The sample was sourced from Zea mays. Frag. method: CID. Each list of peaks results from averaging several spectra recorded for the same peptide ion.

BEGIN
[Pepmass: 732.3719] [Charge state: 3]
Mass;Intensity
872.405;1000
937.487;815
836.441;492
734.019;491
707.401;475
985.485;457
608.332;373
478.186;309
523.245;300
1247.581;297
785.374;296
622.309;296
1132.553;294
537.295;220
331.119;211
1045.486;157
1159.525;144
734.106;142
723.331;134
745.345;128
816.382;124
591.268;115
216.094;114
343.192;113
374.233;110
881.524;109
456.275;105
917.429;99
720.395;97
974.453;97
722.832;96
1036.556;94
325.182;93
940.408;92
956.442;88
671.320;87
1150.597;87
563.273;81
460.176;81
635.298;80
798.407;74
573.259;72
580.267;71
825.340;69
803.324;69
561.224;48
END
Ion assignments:
m/z 374.233: y4+
m/z 537.295: y5+ +Y
m/z 608.332: y6+ +A
m/z 707.401: y7+ +V
m/z 836.441: y8+ +E
m/z 937.487: y9+ +T
m/z 1036.556: y10+ +V
m/z 1150.597: y11+ +N
m/z 343.192: b4+
m/z 456.275: b5+ +L
m/z 745.345: b7+ +C(+57.02)E
m/z 816.382: b8+ +A
m/z 917.429: b9+ +T
m/z 974.453: b10+ +G
m/z 1045.486: b11+ +A
m/z 1159.525: b12+ +N
m/z 325.182: b4-H2O+
m/z 956.442: b10-H2O+
Best hit: AISALC(+57.02)EATGANVTEVAYAVGK
Match probability: 99%
Modified residues: carbamidomethylation on C6 | Molecular formula: C94H155N25O33S | Residues the ladder does not order: A1-A4, C6-E7, A19-K22